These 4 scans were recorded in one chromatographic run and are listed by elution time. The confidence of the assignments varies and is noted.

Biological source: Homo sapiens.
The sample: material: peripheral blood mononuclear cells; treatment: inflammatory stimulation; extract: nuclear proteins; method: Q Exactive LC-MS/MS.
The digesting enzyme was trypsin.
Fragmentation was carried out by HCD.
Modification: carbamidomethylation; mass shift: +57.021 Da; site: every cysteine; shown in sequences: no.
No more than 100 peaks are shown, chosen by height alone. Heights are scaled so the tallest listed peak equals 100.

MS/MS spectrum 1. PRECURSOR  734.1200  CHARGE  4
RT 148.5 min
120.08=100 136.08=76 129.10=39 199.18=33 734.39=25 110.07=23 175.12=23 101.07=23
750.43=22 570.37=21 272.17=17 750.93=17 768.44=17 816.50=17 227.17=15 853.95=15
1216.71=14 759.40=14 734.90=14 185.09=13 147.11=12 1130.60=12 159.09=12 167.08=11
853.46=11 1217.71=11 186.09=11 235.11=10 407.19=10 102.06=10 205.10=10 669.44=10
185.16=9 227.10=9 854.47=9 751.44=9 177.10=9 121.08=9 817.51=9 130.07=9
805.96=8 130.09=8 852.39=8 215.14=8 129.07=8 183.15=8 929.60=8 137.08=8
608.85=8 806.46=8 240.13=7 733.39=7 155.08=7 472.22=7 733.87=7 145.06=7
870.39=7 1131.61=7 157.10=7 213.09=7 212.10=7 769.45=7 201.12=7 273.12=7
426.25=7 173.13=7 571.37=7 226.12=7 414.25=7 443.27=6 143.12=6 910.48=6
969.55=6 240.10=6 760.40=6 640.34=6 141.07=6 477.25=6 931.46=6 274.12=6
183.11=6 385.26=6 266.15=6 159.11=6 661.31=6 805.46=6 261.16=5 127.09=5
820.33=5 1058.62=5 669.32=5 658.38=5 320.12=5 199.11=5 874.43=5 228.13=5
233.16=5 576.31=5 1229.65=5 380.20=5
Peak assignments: 175.12 [y1], 272.17 [y2], 385.26 [y3], 570.37 [y5], 669.44 [y6], 816.50 [y7], 929.60 [y8], 1058.62 [y9], 1216.71 [y11], 608.85 [y11^2], 658.38 [y12^2], 750.43 [y14^2], 472.22 [b5], 870.39 [b9], 805.46 [y15-18^2], 805.96 [y15-17^2], 852.39 [b9-18], 212.10 [GGP internal], 407.19 [PPPD internal], 101.07 [imm(Q)], 102.06 [imm(E)], 120.08 [imm(F)], 136.08 [imm(Y)], 121.08 [imm(F) isotope], 137.08 [imm(Y) isotope], 571.37 [y5 isotope], 750.93 [y14^2 isotope], 751.44 [y14^2 2nd isotope], 806.46 [y15-17^2 isotope], 817.51 [y7 isotope], 1217.71 [y11 isotope]
Candidate sequences:
1. YGGPPPDSVYSGQ[Deamidated]QPSVGTEIFVGKIPR (low)
2. YGGPPPDSVYSGQQ[Deamidated]PSVGTEIFVGKIPR (low)
3. YGGPPPDSVYSGQQPSVGTEIFVGKIPR with an M+1 precursor (very low)

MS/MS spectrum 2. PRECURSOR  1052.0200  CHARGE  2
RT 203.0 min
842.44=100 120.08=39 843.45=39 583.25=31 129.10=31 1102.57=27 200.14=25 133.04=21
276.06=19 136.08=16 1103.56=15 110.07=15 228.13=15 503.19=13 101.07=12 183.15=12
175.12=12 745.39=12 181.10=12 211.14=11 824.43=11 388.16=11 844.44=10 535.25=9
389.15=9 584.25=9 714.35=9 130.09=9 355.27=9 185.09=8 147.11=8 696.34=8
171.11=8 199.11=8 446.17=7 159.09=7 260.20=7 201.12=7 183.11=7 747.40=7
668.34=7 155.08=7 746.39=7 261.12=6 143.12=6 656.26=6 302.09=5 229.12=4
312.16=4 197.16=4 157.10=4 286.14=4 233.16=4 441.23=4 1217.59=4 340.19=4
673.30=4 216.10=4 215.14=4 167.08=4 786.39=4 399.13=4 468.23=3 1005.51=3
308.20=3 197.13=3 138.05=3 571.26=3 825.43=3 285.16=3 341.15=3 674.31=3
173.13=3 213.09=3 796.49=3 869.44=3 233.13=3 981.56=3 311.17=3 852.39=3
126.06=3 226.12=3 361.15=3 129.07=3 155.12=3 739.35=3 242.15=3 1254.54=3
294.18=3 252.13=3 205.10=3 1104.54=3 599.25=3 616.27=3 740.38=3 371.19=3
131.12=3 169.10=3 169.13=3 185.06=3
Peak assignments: 147.11 [y1], 260.20 [y2], 535.25 [y4], 745.39 [y6], 842.44 [y7], 1005.51 [y8], 1102.57 [y9], 1217.59 [y10], 228.13 [b2], 388.16 [b3], 503.19 [b4], 616.27 [b5], 673.30 [b6], 786.39 [b7], 129.10 [y1-18], 130.09 [y1-17], 824.43 [y7-18], 599.25 [b5-17], 656.26 [b6-17], 200.14 [a2], 286.14 [DLG internal], 308.20 [PPL internal], 312.16 [VDP internal], 389.15 [LCD internal], 446.17 [CDLG internal], 468.23 [PPLC internal], 583.25 [PPLCD internal], 696.34 [PPLCDI internal], 133.04 [imm(C(cam))], 136.08 [imm(Y)], 584.25 [PPLCD internal isotope], 746.39 [y6 isotope], 825.43 [y7-18 isotope], 843.45 [y7 isotope], 1103.56 [y9 isotope]
Candidate sequences:
1. NLCDLGIVDPYPPLCDIK with an M+1 precursor (high)
Modified residues: only the fixed ones
Formula: C93H148N22O29S2
Matched intensity: 56%
Order taken from the database: N1-L2, P13-L14, C15-D16

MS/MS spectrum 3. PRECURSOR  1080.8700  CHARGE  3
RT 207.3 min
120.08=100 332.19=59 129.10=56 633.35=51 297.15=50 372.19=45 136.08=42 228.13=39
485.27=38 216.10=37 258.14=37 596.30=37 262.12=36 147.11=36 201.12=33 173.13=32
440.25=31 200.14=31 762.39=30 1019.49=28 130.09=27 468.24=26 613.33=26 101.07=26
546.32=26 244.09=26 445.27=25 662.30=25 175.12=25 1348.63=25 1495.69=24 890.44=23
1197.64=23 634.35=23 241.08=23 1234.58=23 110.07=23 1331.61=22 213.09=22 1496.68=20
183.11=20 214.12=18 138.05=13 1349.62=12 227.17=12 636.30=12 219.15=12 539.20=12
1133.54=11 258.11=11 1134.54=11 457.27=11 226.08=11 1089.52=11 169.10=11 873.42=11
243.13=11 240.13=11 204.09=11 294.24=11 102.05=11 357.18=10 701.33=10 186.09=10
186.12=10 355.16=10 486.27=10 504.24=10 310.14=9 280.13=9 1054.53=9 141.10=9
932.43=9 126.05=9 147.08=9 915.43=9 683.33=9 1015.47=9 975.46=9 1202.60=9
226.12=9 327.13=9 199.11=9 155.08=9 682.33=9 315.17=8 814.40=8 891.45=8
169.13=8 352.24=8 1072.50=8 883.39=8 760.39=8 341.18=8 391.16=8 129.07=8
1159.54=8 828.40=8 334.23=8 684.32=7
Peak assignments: 147.11 [y1], 332.19 [y3], 445.27 [y4], 546.32 [y5], 633.35 [y6], 762.39 [y7], 890.44 [y8], 1019.49 [y9], 1133.54 [y10], 1234.58 [y11], 1348.63 [y12], 1495.69 [y13], 258.14 [b3], 372.19 [b4], 485.27 [b5], 613.33 [b6], 975.46 [b9], 1089.52 [b10], 1202.60 [b11], 129.10 [y1-18], 130.09 [y1-17], 315.17 [y3-17], 873.42 [y8-17], 1331.61 [y12-17], 240.13 [b3-18], 355.16 [b4-17], 468.24 [b5-17], 596.30 [b6-17], 683.33 [b7-17], 1072.50 [b10-17], 457.27 [a5], 173.13 [VT-28 internal], 183.11 [VT-18 internal], 186.09 [GQ internal], 186.12 [NV-28 internal], 200.14 [LN-28 internal], 201.12 [VT internal], 214.12 [NV internal], 216.10 [QS internal], 226.08 [EN-18 internal], 228.13 [LN internal], 243.13 [LE internal], 244.09 [EN internal], 258.11 [EQ internal], 262.12 [FN internal], 357.18 [NLE internal], 504.24 [FNLE internal], 101.07 [imm(Q)], 102.05 [imm(E)], 120.08 [imm(F)], 486.27 [b5 isotope], 634.35 [y6 isotope], 891.45 [y8 isotope], 1134.54 [y10 isotope], 1349.62 [y12 isotope]
Candidate sequences:
1. SGLNLQSQFNLENVTVFNTNEQESTLGQK with an M+1 precursor (high)
Modified residues: none
Formula: C138H219N39O51
Matched intensity: 68%
Order taken from the database: S1-L3, S7-F9, E12-V16, G27-Q28

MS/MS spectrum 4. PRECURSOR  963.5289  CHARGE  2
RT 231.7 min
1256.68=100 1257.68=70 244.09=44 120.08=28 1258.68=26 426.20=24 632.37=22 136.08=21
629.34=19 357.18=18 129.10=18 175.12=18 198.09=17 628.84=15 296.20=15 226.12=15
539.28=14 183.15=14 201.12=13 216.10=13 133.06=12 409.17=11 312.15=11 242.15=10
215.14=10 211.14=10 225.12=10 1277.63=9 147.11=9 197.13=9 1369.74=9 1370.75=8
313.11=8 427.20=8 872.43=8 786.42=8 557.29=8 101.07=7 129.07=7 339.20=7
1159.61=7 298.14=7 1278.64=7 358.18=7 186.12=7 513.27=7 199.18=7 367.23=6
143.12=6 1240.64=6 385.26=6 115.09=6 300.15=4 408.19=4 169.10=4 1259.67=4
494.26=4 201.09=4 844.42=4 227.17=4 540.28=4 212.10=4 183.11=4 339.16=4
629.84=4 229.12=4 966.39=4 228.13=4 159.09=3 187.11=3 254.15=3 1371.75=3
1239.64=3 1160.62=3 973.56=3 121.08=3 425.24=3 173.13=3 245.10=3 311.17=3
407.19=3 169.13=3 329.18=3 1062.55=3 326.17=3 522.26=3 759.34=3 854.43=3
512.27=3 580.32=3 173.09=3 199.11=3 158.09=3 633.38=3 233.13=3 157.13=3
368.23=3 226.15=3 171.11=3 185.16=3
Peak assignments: 175.12 [y1], 385.26 [y3], 786.42 [y6], 1159.61 [y9], 580.32 [y9^2], 1256.68 [y10], 628.84 [y10^2], 1369.74 [y11], 244.09 [b2], 357.18 [b3], 557.29 [b5], 158.09 [y1-17], 368.23 [y3-17], 1239.64 [y10-17], 339.16 [b3-18], 426.20 [b4-18], 539.28 [b5-18], 540.28 [b5-17], 216.10 [a2], 329.18 [a3], 339.20 [QLP internal], 358.18 [PPY internal], 759.34 [PPYICQ internal], 101.07 [imm(Q)], 136.08 [imm(Y)], 245.10 [b2 isotope], 427.20 [b4-18 isotope], 629.34 [y10^2 isotope], 629.84 [y10^2 2nd isotope], 1257.68 [y10 isotope], 1258.68 [y10 2nd isotope], 1370.75 [y11 isotope], 1371.75 [y11 2nd isotope]
Candidate sequences:
1. N[Deamidated]QLSLLPPYICQLPLR (high)
2. NQ[Deamidated]LSLLPPYICQLPLR (very low)
The peaks do not settle the modification site.
Modified residues: deamidation on N1
Formula: C88H144N22O24S
Matched intensity: 52%
Order taken from the database: N1-Q2, S4-L5, P8-I10, C11-L13, P14-L15